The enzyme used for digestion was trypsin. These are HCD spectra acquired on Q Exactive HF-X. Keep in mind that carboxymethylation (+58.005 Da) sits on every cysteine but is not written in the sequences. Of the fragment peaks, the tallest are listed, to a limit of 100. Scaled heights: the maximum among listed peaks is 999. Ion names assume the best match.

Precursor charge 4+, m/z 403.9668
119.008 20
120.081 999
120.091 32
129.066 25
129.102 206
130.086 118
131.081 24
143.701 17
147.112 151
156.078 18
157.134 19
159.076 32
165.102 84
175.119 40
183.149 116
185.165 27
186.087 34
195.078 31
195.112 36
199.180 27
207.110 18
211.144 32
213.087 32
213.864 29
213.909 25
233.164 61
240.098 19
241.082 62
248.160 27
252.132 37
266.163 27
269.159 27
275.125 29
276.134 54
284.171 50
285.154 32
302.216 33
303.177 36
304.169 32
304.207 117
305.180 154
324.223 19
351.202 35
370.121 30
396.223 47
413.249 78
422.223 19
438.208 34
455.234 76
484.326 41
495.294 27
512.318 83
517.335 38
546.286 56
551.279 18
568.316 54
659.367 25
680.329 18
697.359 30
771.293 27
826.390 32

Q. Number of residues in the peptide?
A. 14 residues long.

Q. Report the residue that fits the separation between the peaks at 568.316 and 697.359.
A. The spacing of 129.043 matches glutamate (E), whose residue mass is 129.043.

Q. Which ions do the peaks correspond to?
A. 147.112 is y1, 284.171 is y2, 455.234 is y4, 568.316 is y5, 697.359 is y6, 413.249 is b4, 512.318 is b5, 129.102 is y1-H2O, 130.086 is y1-NH3, 438.208 is y4-NH3, 680.329 is y6-NH3, 211.144 is b2-NH3, 396.223 is b4-NH3, 495.294 is b5-NH3, 186.087 is internal GQ, 276.134 is internal FQ, 285.154 is internal VGQ, 120.081 is immonium F

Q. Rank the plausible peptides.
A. KVGQVFQEELGNHK
Certainty: 99%

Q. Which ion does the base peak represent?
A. The peak at m/z 120.081 is assigned to immonium F, which represents the immonium ion of phenylalanine.